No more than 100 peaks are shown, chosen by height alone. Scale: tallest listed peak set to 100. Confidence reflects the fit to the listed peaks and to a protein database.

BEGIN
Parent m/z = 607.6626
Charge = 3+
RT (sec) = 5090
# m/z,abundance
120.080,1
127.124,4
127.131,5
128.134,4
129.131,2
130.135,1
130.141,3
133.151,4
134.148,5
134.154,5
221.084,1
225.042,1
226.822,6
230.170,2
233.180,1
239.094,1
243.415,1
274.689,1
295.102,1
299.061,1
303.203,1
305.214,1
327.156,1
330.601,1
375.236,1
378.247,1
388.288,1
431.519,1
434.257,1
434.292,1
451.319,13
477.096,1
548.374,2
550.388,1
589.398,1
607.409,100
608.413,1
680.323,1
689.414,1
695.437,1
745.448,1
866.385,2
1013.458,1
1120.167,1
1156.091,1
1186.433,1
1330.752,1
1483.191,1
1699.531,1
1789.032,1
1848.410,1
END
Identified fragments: [(451.319, "y1+"), (548.374, "y2+"), (274.689, "y2++"), (695.437, "y3+"), (434.257, "b1+"), (680.323, "b3+"), (866.385, "b5+"), (1013.458, "b6+"), (434.292, "y1-NH3+"), (120.080, "imm(F)"), (305.214, "intact tag"), (127.124, "reporter ion"), (127.131, "reporter ion"), (128.134, "reporter ion"), (129.131, "reporter ion"), (130.135, "reporter ion"), (130.141, "reporter ion"), (133.151, "reporter ion"), (134.148, "reporter ion"), (134.154, "reporter ion")]
Best hit: (tmtpro)-EMDADFLFPK(tmtpro) - firm
Elemental formula: C72[13C]14H131N13[15N]4O23S
Calculated mass: 1819.9676 Da
Cleavages seen: 7 of 9
Protein: ABC-type transporter, periplasmic domain (Bd0844, Q6MPK8)
Species: Bdellovibrio bacteriovorus
Observed mass: 1819.966 Da
Order not fixed by the main ion series: M2-D3, A4-D5

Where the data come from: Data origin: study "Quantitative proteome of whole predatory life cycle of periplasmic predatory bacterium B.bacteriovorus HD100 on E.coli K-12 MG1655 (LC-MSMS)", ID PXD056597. The sample under study is from Bdellovibrio bacteriovorus HD100. Recorded for this sample: strain: HD100 and K-12 MG1655; material: cell pellet; genotype: wild type; medium: Ca/HEPES buffer. Enzymatic digestion was performed using trypsin. The mass spectrometer used for acquisition was Orbitrap Fusion Lumos.